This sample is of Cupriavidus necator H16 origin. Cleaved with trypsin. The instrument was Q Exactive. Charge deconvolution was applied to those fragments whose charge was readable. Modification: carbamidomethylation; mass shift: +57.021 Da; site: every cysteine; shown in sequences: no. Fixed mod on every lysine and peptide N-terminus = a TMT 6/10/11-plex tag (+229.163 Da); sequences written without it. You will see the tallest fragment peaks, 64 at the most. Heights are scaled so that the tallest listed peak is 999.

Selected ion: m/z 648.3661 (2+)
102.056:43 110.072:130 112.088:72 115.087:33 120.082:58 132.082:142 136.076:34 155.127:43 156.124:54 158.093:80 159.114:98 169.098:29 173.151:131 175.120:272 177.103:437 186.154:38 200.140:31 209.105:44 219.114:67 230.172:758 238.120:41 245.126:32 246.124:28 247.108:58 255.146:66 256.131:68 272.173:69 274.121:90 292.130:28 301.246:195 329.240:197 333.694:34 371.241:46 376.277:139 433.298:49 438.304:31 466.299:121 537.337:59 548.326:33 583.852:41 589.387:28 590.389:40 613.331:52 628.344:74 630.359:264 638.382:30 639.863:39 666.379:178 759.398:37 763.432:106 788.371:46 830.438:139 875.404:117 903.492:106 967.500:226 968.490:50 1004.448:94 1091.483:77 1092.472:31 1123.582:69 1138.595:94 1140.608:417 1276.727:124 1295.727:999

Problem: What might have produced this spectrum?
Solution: VHAEPASLSR, probability 99%

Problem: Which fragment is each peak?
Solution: [(175.120, "y1"), (630.359, "y6"), (759.398, "y7"), (830.438, "y8"), (967.500, "y9"), (329.240, "b1"), (466.299, "b2"), (537.337, "b3"), (666.379, "b4"), (763.432, "b5"), (158.093, "y1-NH3"), (245.126, "y2-NH3"), (613.331, "y6-NH3"), (903.492, "b7-H2O"), (301.246, "a1"), (438.304, "a2"), (638.382, "a4"), (639.863, "precursor-NH3++"), (1295.727, "precursor"), (238.120, "internal PAS-H2O"), (256.131, "internal PAS"), (102.056, "immonium E"), (110.072, "immonium H"), (112.088, "immonium R-NH3"), (230.172, "whole tag")]

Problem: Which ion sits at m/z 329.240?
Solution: m/z 329.240, ion b1, the first residue (V), charge 1+.

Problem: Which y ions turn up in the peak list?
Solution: y1, y6, y7, y8 and y9.

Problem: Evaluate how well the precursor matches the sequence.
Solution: The calculated m/z equals 648.3671; accordingly, the error equals -1.5 ppm.

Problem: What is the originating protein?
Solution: Deoxyguanosinetriphosphate triphosphohydrolase-like protein (dgt, Q0K670), residues 22 to 31.